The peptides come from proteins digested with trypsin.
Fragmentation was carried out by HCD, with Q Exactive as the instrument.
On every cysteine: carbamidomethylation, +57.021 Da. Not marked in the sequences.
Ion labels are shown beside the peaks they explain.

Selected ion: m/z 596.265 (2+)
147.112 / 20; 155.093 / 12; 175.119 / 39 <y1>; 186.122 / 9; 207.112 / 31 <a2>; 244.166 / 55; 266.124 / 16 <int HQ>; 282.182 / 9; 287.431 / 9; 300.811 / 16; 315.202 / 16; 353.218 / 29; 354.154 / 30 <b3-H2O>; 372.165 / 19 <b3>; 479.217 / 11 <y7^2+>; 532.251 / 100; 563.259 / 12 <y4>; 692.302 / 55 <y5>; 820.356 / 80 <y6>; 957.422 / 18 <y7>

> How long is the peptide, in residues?
9 amino acid residues.

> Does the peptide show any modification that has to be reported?
Modifications to report: none.

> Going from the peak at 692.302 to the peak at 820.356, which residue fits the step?
The residue mass of glutamine (Q) is 128.059, which matches the gap of 128.054.

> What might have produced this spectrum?
SFHQEEQMR
Estimated probability: 0.99
Lower-ranked matches: n/a

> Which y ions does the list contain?
y1, y4, y5, y6 and y7.